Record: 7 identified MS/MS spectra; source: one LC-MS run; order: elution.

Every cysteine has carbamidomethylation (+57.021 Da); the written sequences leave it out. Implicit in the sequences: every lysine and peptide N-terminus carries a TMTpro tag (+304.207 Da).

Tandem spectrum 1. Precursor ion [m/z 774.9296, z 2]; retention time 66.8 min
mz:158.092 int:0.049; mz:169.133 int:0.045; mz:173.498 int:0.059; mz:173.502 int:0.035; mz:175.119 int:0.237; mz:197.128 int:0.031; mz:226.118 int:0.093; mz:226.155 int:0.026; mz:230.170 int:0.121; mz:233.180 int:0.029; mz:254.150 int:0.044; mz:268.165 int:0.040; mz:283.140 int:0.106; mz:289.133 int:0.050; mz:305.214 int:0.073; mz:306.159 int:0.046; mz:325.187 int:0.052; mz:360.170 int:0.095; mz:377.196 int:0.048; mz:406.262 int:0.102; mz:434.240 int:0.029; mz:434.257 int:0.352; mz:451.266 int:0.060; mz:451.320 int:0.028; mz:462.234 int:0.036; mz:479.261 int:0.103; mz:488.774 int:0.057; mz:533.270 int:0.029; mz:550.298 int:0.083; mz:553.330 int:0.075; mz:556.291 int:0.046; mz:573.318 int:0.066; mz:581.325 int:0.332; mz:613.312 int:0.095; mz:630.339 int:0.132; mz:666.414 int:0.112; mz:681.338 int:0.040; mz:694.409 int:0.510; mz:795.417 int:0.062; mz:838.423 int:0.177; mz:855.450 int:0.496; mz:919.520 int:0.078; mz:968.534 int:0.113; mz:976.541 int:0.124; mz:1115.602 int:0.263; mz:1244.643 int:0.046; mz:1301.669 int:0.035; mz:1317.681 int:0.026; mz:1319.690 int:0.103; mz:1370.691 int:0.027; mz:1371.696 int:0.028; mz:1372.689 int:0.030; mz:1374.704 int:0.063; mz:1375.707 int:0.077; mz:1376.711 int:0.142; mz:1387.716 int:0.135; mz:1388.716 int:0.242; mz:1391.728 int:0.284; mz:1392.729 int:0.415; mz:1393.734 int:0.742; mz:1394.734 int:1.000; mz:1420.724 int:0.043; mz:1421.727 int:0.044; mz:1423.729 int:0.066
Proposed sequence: EFLPQGPVAMR
Estimated confidence: 99%
Also possible: none
Bond coverage: 8 of 10
Neutral mass: 1547.845 Da
Annotated peaks:
y1-NH3 158.092
internal PV-CO 169.133
y1 175.119
internal PV 197.128
internal PQ 226.118
internal GPV 254.150
internal PVA 268.165
internal PQG 283.140
y2-NH3 289.133
tag ion 305.214
y2 306.159
internal GPVA 325.187
y3-NH3 360.170
y3 377.196
a1 406.262
b1 434.257
internal PQGPV 479.261
internal PQGPVA 550.298
a2 553.330
y5-NH3 556.291
y5 573.318
b2 581.325
y6-NH3 613.312
y6 630.339
a3 666.414
b3 694.409
y8-NH3 838.423
y8 855.450
b5 919.520
y9 968.534
b6 976.541
y10 1115.602

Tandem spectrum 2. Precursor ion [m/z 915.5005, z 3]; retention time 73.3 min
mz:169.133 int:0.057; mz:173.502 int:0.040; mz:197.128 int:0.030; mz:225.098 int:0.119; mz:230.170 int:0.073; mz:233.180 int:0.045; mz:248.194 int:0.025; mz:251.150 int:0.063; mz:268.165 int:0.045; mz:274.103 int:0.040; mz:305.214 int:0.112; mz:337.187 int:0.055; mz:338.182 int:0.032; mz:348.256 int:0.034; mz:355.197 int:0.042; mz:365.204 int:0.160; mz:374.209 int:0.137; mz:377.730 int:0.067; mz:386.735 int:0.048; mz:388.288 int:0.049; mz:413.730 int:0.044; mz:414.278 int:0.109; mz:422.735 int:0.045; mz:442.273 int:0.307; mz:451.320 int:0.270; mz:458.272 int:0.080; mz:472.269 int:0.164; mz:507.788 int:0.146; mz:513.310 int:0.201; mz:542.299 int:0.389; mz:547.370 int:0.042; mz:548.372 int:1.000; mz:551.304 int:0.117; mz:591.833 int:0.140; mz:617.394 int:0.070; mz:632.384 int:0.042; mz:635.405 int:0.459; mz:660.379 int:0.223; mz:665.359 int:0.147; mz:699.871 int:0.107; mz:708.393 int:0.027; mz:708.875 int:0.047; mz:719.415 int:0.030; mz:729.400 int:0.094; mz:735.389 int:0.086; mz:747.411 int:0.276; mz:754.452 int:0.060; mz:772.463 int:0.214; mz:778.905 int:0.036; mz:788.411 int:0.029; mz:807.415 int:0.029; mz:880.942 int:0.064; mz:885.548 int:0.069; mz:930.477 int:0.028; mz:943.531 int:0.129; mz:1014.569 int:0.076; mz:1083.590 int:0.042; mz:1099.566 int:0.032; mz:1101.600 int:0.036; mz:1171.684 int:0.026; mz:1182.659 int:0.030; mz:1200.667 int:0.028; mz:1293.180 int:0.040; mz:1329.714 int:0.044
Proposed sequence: HAFSPVASVESASGEVLHSPK
Estimated confidence: 99%
Also possible: none
Bond coverage: 17 of 20
Neutral mass: 2743.480 Da
Annotated peaks:
internal PV-CO 169.133
internal PV 197.128
internal HS 225.098
internal LH 251.150
internal PVA 268.165
internal SGE 274.103
tag ion 305.214
internal LHS 338.182
internal SPVA 355.197
b4-H2O 2+ 365.204
b4 2+ 374.209
y4-H2O 2+ 377.730
y4 2+ 386.735
b5-H2O 2+ 413.730
a1 414.278
b5 2+ 422.735
b1 442.273
y1 451.320
b6 2+ 472.269
b7 2+ 507.788
b2 513.310
b8-H2O 2+ 542.299
y2 548.372
b8 2+ 551.304
b9-H2O 2+ 591.833
y3-H2O 617.394
a3 632.384
y3 635.405
b3 660.379
b10 2+ 665.359
b11-H2O 2+ 699.871
y11 2+ 708.393
b11 2+ 708.875
a4 719.415
b4-H2O 729.400
b12-H2O 2+ 735.389
b4 747.411
y4-H2O 754.452
y4 772.463
b13-H2O 2+ 778.905
b14-H2O 2+ 807.415
b15 2+ 880.942
y5 885.548
b16 2+ 930.477
b6 943.531
b7 1014.569
b8-H2O 1083.590
b8 1101.600
b9-H2O 1182.659
b9 1200.667
b10 1329.714

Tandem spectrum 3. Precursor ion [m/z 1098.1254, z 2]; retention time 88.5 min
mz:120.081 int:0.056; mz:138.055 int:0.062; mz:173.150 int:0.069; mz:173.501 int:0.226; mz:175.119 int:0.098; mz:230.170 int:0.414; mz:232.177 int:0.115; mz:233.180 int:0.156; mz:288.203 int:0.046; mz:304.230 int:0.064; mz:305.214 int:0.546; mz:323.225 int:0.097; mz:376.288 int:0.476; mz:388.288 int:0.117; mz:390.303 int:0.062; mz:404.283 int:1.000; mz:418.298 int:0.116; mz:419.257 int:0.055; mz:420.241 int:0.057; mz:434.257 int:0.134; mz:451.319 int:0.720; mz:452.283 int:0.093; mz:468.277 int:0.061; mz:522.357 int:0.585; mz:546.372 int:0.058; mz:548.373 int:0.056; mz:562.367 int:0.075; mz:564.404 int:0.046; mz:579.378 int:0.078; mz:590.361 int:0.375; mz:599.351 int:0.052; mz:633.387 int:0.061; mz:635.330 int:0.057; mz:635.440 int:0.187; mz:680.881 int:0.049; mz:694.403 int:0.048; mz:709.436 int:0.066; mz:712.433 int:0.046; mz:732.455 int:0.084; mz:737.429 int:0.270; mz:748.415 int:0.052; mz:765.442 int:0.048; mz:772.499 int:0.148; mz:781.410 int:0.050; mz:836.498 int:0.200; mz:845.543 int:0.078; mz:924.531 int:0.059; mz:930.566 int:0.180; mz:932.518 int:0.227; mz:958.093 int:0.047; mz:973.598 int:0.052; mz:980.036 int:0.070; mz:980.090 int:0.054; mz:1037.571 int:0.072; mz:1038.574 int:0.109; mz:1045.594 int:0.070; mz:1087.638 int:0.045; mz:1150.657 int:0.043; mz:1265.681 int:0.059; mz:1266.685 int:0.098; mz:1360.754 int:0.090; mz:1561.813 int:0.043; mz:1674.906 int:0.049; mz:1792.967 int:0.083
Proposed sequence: VWFVSNIDGTHIAK
Estimated confidence: 99%
Also possible: none
Bond coverage: 11 of 13
Neutral mass: 2194.236 Da
Annotated peaks:
Imm-F 120.081
tag ion 305.214
a1 376.288
b1 404.283
y1 451.319
y2 522.357
a2 562.367
b2 590.361
y3 635.440
a3 709.436
b3 737.429
y4 772.499
b4 836.498
y6 930.566
b6 1037.571
y7 1045.594
b7 1150.657
b8 1265.681

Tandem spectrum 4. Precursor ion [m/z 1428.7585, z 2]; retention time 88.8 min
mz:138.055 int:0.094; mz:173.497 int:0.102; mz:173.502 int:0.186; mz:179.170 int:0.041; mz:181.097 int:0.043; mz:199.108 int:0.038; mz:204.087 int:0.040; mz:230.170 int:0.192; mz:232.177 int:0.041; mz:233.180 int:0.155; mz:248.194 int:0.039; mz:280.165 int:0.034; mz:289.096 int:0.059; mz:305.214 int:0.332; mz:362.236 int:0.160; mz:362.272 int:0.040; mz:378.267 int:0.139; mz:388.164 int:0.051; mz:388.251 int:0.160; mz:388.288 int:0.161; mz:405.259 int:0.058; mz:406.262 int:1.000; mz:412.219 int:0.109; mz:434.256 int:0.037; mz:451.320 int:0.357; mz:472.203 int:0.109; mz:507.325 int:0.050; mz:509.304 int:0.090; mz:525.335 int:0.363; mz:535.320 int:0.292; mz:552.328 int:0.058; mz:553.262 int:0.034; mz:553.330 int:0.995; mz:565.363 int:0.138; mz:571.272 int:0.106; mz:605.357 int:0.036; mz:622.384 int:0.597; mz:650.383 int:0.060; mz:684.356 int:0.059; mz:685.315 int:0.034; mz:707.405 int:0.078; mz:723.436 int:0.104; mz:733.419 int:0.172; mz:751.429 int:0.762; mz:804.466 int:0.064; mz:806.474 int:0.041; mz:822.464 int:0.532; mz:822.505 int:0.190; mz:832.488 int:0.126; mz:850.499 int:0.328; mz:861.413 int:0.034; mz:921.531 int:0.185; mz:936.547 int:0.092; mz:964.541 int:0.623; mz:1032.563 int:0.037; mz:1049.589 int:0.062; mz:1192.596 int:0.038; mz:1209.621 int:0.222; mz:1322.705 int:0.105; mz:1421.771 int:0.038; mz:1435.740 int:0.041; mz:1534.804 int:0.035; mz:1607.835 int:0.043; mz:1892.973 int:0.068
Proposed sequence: TFPTVNPSTGEVICQVAEGNK
Estimated confidence: 99%
Also possible: none
Bond coverage: 16 of 20
Neutral mass: 2855.502 Da
Annotated peaks:
internal PT-H2O 181.097
internal PT 199.108
internal CQ 289.096
tag ion 305.214
a1 378.267
internal CQV 388.164
b1 406.262
internal PTVN 412.219
y1 451.320
internal PSTGE 472.203
a2 525.335
b2-H2O 535.320
b2 553.330
y2 565.363
internal PSTGEV 571.272
y3-NH3 605.357
y3 622.384
b3 650.383
a4 723.436
b4-H2O 733.419
b4 751.429
y5 822.464
a5 822.505
b5-H2O 832.488
b5 850.499
y6 921.531
a6 936.547
b6 964.541
y7-NH3 1032.563
y7 1049.589
y8-NH3 1192.596
y8 1209.621
y9 1322.705
y10 1421.771
b11 1435.740
b12 1534.804
y12 1607.835
y15 1892.973

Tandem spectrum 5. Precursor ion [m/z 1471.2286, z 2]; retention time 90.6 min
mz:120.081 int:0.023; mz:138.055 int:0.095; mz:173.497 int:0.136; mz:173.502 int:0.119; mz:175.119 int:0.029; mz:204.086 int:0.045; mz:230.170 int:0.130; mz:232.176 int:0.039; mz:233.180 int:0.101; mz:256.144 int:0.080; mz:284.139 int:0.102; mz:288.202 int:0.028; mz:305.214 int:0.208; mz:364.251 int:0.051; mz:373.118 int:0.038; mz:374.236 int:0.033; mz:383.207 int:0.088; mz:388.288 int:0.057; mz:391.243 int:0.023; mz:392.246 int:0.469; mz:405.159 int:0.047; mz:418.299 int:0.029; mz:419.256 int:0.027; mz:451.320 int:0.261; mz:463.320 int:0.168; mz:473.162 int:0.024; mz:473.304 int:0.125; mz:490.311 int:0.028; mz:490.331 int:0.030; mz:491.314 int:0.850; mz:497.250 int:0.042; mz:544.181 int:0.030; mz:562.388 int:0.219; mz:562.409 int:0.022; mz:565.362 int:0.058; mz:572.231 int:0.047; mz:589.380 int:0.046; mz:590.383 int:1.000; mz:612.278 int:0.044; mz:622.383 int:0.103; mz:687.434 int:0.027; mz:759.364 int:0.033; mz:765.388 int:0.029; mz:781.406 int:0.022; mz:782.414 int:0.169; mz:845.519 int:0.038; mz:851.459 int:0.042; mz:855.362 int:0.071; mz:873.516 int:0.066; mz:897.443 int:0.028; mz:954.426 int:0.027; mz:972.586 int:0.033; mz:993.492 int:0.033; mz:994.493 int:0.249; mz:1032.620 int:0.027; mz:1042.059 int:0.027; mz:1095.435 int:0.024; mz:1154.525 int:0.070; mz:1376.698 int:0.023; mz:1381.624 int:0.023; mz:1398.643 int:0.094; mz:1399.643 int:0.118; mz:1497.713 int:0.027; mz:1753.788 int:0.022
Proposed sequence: SVVPWVNDQDVPFCPDCGNK
Estimated confidence: 99%
Also possible: none
Bond coverage: 15 of 19
Neutral mass: 2940.443 Da
Annotated peaks:
Imm-F 120.081
internal PW-CO 256.144
internal PW 284.139
tag ion 305.214
a1 364.251
internal CPD 373.118
internal VPW 383.207
b1 392.246
internal PFC 405.159
y1 451.320
a2 463.320
internal NDQD 473.162
b2-H2O 473.304
b2 491.314
internal PWVN 497.250
internal PDCGN 544.181
a3 562.388
y2 565.362
b3 590.383
internal PWVND 612.278
y3 622.383
b4 687.434
y4-NH3 765.388
y4 782.414
a5 845.519
b5 873.516
y5 897.443
b6 972.586
y6 994.493
y7 1154.525
y9-NH3 1381.624
y9 1398.643
y9 13C 1399.643
y10 1497.713

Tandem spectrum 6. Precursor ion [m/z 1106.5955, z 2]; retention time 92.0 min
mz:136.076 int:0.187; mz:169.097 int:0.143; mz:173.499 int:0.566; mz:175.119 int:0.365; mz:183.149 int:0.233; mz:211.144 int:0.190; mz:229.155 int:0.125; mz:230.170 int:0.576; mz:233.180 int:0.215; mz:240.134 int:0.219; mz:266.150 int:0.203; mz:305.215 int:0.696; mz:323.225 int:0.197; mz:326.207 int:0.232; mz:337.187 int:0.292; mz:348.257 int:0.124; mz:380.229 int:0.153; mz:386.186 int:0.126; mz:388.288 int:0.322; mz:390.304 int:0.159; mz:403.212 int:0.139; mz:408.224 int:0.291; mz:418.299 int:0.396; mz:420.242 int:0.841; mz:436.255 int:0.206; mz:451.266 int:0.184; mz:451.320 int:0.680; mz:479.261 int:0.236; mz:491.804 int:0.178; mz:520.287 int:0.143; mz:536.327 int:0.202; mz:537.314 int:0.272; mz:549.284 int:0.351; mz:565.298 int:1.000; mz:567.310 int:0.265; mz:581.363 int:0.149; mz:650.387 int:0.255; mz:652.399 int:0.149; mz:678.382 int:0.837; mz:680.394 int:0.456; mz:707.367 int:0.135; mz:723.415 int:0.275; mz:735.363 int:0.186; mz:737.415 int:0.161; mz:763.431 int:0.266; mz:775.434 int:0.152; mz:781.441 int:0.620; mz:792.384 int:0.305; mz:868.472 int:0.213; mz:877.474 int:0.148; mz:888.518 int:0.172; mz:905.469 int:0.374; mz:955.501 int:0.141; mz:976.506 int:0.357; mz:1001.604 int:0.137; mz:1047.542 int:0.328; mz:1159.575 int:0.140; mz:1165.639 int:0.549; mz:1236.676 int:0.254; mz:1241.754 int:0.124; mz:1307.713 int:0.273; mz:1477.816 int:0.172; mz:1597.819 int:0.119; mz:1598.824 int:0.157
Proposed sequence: DEWGLAAPISPGPLTPMR
Estimated confidence: 99%
Also possible: none
Bond coverage: 11 of 17
Neutral mass: 2211.176 Da
Annotated peaks:
y1 175.119
internal AAP 240.134
tag ion 305.215
y3-NH3 386.186
y3 403.212
b1 420.242
b2 549.284
a3 707.367
b3 735.363
b4 792.384
y8 868.472
a5 877.474
b5 905.469
y9 955.501
b6 976.506
b7 1047.542
y11 1165.639
y12 1236.676
y13 1307.713
y15 1477.816

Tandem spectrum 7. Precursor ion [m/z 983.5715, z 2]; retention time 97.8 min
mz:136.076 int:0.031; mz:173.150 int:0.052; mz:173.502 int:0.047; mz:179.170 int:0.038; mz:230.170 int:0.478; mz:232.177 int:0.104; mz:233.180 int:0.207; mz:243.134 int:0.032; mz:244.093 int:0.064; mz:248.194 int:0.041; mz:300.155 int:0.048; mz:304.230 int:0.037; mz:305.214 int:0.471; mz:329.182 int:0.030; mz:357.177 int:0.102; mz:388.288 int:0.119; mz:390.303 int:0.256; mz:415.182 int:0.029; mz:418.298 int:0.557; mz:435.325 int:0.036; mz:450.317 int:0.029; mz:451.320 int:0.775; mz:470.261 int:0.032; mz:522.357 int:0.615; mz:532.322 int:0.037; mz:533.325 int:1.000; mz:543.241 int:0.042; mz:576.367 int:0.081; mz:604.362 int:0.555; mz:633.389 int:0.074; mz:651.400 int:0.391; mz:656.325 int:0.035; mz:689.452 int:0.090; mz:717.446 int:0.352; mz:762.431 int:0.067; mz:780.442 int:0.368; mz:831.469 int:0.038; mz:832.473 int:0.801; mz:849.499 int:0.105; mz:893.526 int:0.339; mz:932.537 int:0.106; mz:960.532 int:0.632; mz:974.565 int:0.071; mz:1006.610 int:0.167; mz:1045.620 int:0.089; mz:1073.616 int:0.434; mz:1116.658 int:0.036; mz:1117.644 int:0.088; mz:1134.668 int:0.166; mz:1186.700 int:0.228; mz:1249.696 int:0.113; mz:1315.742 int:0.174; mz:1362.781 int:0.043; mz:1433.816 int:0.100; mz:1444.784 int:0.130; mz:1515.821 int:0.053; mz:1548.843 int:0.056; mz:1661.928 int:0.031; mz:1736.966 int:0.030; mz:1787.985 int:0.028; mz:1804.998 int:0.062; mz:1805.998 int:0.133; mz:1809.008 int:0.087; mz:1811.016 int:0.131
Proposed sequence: LDALDQLLEEAK
Estimated confidence: 99%
Also possible: none
Bond coverage: 11 of 11
Neutral mass: 1965.128 Da
Annotated peaks:
internal LE 243.134
internal DQ 244.093
internal DAL 300.155
tag ion 305.214
internal LDQ 357.177
a1 390.303
internal DALD 415.182
b1 418.298
y1 451.320
internal LDQL 470.261
y2 522.357
b2 533.325
a3 576.367
b3 604.362
y3-H2O 633.389
y3 651.400
a4 689.452
b4 717.446
y4-H2O 762.431
y4 780.442
b5 832.473
y5 893.526
a6 932.537
b6 960.532
p-H2O 2+ 974.565
y6 1006.610
a7 1045.620
b7 1073.616
y7-H2O 1116.658
y7-NH3 1117.644
y7 1134.668
b8 1186.700
y8 1249.696
b9 1315.742
y9 1362.781
y10 1433.816
b10 1444.784
b11 1515.821
y11 1548.843

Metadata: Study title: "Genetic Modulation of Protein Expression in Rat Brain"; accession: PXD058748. The specimen is from Rattus norvegicus. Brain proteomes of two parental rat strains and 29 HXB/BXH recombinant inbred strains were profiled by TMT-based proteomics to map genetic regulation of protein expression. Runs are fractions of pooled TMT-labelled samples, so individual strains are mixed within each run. Sample details: material: whole brain. For digestion, trypsin was used. Tandem mass spectra were obtained on Orbitrap Fusion by means of HCD fragmentation.